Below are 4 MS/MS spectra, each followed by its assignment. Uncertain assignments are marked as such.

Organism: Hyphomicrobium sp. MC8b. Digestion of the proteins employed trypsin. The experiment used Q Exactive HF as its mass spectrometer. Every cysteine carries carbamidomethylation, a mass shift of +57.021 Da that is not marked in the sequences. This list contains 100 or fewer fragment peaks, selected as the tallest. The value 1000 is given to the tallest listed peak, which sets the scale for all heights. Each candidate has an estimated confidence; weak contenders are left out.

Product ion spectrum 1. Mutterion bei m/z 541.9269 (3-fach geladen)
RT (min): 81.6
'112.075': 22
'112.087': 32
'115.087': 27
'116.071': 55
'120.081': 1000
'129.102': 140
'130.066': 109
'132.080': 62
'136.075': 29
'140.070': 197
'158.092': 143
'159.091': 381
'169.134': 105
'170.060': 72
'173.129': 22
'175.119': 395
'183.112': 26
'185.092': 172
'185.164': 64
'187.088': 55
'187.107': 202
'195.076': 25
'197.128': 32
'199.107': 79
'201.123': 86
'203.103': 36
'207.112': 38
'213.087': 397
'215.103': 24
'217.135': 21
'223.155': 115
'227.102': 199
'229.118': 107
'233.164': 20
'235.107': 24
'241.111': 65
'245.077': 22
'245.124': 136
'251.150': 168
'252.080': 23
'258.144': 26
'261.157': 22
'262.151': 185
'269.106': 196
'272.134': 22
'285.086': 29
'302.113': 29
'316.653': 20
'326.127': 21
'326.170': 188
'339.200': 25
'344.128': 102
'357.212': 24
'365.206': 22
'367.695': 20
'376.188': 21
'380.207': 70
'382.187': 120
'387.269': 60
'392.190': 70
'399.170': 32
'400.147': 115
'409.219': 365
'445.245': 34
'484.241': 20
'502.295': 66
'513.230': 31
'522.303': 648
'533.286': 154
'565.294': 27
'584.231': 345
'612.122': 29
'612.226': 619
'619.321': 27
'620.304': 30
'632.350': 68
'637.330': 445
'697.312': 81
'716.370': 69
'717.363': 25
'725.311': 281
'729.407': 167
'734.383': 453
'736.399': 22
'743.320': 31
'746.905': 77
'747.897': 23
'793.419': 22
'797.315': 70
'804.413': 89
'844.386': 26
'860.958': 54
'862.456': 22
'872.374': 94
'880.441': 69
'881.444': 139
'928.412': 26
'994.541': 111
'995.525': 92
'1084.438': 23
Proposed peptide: ETMMHLFPDLFSR
Probability: 0.99
Mods: none
Formula: C73H110N18O20S2
Error: +0.2 ppm
Intensity explained: 63%
Neutral mass: 1622.759 Da
Order not shown by the fragments: E1-H5
Assigned peaks: 120.08 = imm F; 522.30 = y4; 612.23 = b5-H2O; 734.38 = y6; 637.33 = y5; 213.09 = b2-H2O; 175.12 = y1; 409.22 = y3; 725.31 = b6-H2O; 269.11 = int. MH; 326.17 = int. PDL; 262.15 = y2; 251.15 = int. HL; 158.09 = y1-NH3; 881.44 = y7; 245.12 = y2-NH3; 382.19 = int. MHL; 223.16 = int. HL-CO; 400.15 = int. MMH; 994.54 = y8; 229.12 = int. DL; 344.13 = b3-H2O; 872.37 = b7-H2O; 201.12 = int. DL-CO; 392.19 = y3-NH3; 716.37 = y6-H2O; 241.11 = int. MH-CO; 207.11 = int. FS-CO; 203.10 = a2; 112.09 = imm R-NH3; 513.23 = int. MMHL; 743.32 = b6; 620.30 = y5-NH3; 619.32 = y5-H2O; 717.36 = y6-NH3; 235.11 = int. FS; 261.16 = int. LF; 376.19 = int. DLF; 233.16 = int. LF-CO; 367.70 = y6++

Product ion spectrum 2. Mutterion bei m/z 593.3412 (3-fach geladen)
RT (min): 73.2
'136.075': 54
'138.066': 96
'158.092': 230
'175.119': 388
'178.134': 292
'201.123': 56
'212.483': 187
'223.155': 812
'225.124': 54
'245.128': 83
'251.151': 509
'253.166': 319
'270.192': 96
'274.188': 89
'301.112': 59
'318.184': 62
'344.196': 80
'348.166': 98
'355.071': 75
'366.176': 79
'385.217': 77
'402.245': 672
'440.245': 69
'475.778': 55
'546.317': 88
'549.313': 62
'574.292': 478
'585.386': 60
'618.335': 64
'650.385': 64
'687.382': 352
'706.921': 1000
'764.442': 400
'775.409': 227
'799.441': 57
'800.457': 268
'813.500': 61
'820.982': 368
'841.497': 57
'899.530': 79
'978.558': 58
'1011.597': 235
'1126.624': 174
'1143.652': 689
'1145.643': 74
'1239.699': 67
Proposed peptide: HLDLRPFVLIGDQVR
Probability: 0.99
Mods: none
Formula: C81H132N24O21
Error: +1.1 ppm
Intensity explained: 78%
Neutral mass: 1777.002 Da
Order not shown by the fragments: P6-F7, G11-D12
Assigned peaks: 706.92 = y12++; 223.16 = a2; 1143.65 = y10; 402.25 = y3; 251.15 = b2; 574.29 = y5; 764.44 = y13++; 175.12 = y1; 820.98 = y14++; 687.38 = y6; 800.46 = y7; 158.09 = y1-NH3; 1126.62 = y10-NH3; 348.17 = b3-H2O; 270.19 = int. LR; 274.19 = y2; 546.32 = b9++; 245.13 = int. PF; 344.20 = y6++; 366.18 = b3; 899.53 = y8; 385.22 = y3-NH3; 440.25 = b7++; 618.34 = b5-NH3; 650.39 = y11++; 318.18 = b5++; 301.11 = int. GDQ; 978.56 = b8

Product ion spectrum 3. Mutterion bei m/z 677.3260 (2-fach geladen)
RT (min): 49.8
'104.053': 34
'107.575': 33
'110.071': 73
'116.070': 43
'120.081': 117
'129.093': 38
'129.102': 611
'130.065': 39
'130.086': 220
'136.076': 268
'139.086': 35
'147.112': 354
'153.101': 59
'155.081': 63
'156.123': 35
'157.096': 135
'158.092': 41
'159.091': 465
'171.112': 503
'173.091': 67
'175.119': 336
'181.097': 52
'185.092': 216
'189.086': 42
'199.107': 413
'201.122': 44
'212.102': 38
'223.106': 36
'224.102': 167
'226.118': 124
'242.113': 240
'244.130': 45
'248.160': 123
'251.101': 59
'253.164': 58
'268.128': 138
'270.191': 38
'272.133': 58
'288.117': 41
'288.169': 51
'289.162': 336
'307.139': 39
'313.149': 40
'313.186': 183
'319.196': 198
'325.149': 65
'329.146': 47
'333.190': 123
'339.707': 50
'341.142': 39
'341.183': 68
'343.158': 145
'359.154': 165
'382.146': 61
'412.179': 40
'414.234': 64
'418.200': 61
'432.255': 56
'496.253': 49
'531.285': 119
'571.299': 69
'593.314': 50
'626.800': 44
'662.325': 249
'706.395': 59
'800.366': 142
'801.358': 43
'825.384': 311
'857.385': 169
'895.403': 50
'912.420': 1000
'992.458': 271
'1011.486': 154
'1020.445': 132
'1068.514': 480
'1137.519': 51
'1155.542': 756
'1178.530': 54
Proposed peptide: TPSGVSYMLENR
Probability: 0.65
Close rivals: TPSGVSYMIENR, probability 0.30
Neutral mass: 1352.637 Da
Assigned peaks (best match): 912.42 = y7; 1155.54 = y10; 129.10 = int. GV-CO; 171.11 = a2; 1068.51 = y9; 199.11 = b2; 175.12 = y1; 289.16 = y2; 825.38 = y6; 136.08 = imm Y; 662.33 = y5; 242.11 = int. PSG; 185.09 = int. PS; 224.10 = int. PSG-H2O; 1011.49 = y8; 343.16 = b4; 268.13 = b3-H2O; 157.10 = int. GV; 226.12 = int. SGV-H2O; 531.29 = y4; 325.15 = b4-H2O; 418.20 = y3; 251.10 = int. SY; 272.13 = y2-NH3; 181.10 = b2-H2O; 1137.52 = y10-H2O; 895.40 = y7-NH3; 244.13 = int. SGV; 626.80 = y11++; 158.09 = y1-NH3; 223.11 = int. SY-CO; 104.05 = imm M

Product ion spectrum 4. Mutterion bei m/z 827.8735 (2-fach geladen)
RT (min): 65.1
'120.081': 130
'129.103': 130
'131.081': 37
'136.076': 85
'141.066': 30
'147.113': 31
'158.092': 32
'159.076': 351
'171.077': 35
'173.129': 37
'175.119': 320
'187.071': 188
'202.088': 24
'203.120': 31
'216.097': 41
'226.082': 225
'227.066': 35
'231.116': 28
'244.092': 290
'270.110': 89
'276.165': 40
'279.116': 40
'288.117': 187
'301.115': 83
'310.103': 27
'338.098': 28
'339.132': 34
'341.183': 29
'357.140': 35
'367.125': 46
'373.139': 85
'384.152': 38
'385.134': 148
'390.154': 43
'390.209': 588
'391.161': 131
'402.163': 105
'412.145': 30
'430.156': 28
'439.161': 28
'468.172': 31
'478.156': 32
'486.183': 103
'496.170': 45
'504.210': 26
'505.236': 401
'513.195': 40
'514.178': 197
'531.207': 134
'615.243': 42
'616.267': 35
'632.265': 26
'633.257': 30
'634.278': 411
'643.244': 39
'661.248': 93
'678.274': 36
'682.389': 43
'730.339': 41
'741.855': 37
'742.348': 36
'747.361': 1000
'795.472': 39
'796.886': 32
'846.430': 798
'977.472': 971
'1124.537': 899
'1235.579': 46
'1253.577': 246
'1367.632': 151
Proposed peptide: TGENEFMVLEDNTR
Probability: 0.99
Mods: none
Formula: C68H107N19O27S
Error: +1.2 ppm
Intensity explained: 87%
Neutral mass: 1653.732 Da
Order not shown by the fragments: T1-G2
Assigned peaks: 747.36 = y6; 977.47 = y8; 1124.54 = y9; 846.43 = y7; 390.21 = y3; 634.28 = y5; 505.24 = y4; 159.08 = b2; 175.12 = y1; 244.09 = int. EN; 1253.58 = y10; 226.08 = int. EN-H2O; 514.18 = b5-NH3; 187.07 = int. GE; 288.12 = b3; 1367.63 = y11; 385.13 = b4-NH3; 531.21 = b5; 391.16 = int. NEF; 120.08 = imm F; 402.16 = b4; 661.25 = b6-NH3; 270.11 = b3-H2O; 301.12 = int. GEN; 1235.58 = y10-H2O; 730.34 = y6-NH3; 216.10 = int. NT; 513.20 = b5-H2O; 276.17 = y2; 279.12 = int. FM; 384.15 = b4-H2O; 131.08 = a2; 678.27 = b6; 616.27 = y5-H2O; 158.09 = y1-NH3; 203.12 = int. MV-CO; 141.07 = b2-H2O; 430.16 = int. GENE; 231.12 = int. MV